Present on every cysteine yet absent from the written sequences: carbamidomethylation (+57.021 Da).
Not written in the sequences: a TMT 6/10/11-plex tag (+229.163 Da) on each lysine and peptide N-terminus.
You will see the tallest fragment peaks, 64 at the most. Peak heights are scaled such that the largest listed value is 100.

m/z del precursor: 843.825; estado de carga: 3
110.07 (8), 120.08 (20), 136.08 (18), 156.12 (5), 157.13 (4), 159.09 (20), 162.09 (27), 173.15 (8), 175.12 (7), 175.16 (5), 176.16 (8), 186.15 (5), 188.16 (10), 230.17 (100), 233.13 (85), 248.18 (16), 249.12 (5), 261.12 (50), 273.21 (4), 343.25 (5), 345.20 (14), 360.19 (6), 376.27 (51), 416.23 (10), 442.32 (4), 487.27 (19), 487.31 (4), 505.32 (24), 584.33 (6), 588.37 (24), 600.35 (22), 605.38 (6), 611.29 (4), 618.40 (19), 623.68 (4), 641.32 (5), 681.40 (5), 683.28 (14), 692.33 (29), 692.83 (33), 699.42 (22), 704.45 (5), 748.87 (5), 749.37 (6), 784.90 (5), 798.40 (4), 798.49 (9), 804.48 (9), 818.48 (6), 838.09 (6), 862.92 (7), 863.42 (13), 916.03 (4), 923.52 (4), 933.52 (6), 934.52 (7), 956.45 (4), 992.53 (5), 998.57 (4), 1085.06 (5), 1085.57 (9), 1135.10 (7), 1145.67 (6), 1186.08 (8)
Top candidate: DAALVVAEAVADKAELEK
Confidence in the match: 99%
Alternatives: none found
Monoisotopic mass: 2528.4670 Da; Intensity explained: 38%; Bonds covered: 13 of 17; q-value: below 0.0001; Taxon: Mus musculus; Order taken from the database: A7-E8, A9-V10, A11-D12, A14-E15
Peak labels:
  230.17 intact tag
  345.20 b1
  376.27 y1
  416.23 b2
  487.27 b3
  487.31 y2-H2O
  505.32 y2
  588.37 y6(2+)
  600.35 b4
  618.40 y3
  681.40 y8(2+)
  699.42 b5
  798.49 b6
  818.48 y5
  916.03 y13(2+)
  998.57 b8

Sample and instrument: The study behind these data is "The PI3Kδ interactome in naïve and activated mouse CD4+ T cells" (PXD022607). The sample was taken from Mus musculus. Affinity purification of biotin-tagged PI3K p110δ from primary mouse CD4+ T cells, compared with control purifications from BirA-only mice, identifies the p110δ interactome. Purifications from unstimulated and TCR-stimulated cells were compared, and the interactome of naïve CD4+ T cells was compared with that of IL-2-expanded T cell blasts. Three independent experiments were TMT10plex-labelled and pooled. Streptavidin pull-down of p110δ-AviTag or control from lysates; in-gel trypsin digestion; TMT10plex labelling; high-pH reversed-phase fractionation; nLC-MS/MS on Q Exactive Plus with HCD. Sample conditions: material: CD4+ T cell blasts; extract: streptavidin affinity purification; mixed: p110δ-AviTag vs control pull-down, unstimulated vs TCR-stimulated. The enzyme used for digestion was trypsin. Precursors were fragmented using HCD; instrument: Q Exactive Plus.